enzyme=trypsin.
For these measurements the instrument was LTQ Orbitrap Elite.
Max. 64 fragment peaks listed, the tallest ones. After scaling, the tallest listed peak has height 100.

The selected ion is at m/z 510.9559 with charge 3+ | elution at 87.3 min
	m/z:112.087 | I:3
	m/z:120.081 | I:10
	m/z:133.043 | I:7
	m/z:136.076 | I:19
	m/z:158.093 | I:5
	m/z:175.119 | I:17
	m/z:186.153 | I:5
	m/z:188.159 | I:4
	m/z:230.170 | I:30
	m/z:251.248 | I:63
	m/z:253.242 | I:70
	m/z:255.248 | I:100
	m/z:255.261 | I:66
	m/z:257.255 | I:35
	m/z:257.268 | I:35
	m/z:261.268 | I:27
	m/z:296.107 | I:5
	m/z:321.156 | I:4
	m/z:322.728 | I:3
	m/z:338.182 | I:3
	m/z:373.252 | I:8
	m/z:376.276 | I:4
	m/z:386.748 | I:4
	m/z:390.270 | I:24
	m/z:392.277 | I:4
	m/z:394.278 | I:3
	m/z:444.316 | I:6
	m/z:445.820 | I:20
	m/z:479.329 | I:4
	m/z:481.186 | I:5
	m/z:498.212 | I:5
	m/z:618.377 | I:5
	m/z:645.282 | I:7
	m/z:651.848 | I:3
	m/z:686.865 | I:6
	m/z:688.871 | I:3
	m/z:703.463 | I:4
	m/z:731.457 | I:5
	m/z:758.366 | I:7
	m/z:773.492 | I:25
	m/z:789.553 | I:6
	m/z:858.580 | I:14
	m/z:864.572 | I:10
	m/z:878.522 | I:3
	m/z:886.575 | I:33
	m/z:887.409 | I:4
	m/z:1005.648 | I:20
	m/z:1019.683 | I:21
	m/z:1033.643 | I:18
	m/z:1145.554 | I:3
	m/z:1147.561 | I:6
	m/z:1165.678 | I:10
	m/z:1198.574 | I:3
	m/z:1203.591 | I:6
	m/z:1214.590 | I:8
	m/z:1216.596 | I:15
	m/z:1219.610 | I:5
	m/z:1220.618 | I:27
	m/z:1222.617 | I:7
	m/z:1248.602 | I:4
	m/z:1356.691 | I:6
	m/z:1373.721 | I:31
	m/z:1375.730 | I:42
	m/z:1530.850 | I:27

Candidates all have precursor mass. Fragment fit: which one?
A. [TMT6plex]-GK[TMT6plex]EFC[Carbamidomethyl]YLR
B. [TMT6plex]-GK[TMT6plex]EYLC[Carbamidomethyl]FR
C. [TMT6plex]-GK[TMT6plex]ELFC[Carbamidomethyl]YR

Choice C ([TMT6plex]-GK[TMT6plex]ELFC[Carbamidomethyl]YR).

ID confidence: 0.99
Explained peaks: 112.09: immonium R-NH3 | 120.08: immonium F | 133.04: immonium C(cam) | 136.08: immonium Y | 158.09: y_1-NH3 | 175.12: y_1 | 230.17: cleaved tag | 321.16: y_2-NH3 | 322.73: b_2^2 | 338.18: y_2 | 481.19: y_3-NH3 | 498.21: y_3 | 645.28: y_4 | 758.37: y_5 | 773.49: b_3 | 858.58: a_4 | 886.58: b_4 | 887.41: y_6 | 1005.65: a_5 | 1033.64: b_5 | 1530.85: precursor